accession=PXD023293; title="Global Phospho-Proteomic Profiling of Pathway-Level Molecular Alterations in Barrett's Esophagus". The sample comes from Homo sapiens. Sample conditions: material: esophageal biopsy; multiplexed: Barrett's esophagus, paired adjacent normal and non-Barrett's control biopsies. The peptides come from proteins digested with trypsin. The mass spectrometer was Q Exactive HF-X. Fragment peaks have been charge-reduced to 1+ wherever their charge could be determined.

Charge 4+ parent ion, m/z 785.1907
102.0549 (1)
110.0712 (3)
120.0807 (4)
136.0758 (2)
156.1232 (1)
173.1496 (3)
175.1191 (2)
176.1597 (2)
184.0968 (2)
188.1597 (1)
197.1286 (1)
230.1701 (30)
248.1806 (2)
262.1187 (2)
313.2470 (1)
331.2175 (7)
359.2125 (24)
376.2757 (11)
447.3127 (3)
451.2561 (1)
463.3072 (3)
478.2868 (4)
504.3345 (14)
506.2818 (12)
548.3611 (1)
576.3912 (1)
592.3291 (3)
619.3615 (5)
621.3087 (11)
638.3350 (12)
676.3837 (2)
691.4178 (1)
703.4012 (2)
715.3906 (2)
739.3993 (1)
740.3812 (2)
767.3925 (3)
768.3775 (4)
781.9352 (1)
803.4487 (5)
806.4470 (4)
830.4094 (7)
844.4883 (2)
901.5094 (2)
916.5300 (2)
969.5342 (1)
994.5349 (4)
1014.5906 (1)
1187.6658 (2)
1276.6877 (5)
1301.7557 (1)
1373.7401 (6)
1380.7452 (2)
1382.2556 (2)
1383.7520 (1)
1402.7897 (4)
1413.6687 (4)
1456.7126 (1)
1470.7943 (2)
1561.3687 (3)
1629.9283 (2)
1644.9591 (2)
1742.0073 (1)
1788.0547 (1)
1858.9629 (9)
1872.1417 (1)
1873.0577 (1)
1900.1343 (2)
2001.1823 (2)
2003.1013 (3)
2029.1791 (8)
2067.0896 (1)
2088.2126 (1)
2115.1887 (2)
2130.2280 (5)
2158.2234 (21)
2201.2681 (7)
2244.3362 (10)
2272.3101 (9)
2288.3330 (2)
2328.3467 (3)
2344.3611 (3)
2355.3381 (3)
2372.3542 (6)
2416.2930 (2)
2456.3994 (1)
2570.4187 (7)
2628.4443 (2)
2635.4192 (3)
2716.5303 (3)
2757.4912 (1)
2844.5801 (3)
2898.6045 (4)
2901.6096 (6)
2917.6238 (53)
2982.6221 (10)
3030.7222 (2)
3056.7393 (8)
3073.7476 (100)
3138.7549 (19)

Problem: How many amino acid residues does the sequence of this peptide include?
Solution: It has 19 residues.

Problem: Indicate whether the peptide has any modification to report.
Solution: Modified: yes (a TMT 6/10/11-plex tag on the N-terminus, a TMT 6/10/11-plex tag on K6, a TMT 6/10/11-plex tag on K9, oxidation on M15 and a TMT 6/10/11-plex tag on K19).

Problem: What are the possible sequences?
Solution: (+229.16)-ELNEDK(+229.16)LEK(+229.16)LEELTM(+15.99)DGAK(+229.16)
Confidence in the match: very strong

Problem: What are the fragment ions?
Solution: whole tag = 230.17, b1 = 359.21, b12 = 2158.22, y3 = 504.33, y1 = 376.28, y14-CH4SO = 2244.34, b11 = 2029.18, a1 = 331.22, b5 = 830.41, b16-CH4SO = 2570.42, b14 = 2372.35, a12 = 2130.23, y6-CH4SO = 803.45, y4 = 619.36, y2 = 447.31, a14 = 2344.36, b14-NH3 = 2355.34, b10 = 1900.13, b6 = 1187.67, a11 = 2001.18, y11-CH4SO = 1644.96, y7-CH4SO = 916.53, immonium E = 102.05, a10 = 1872.14

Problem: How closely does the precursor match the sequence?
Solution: That is an error of -0.4 ppm, since the calculated m/z is 785.1910.

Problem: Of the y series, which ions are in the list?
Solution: y1, y2, y3 and y4.

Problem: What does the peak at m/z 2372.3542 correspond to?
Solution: mz=2372.3542; ion=b14; description=the first 14 residues (ELNEDKLEKLEELT), charge 1+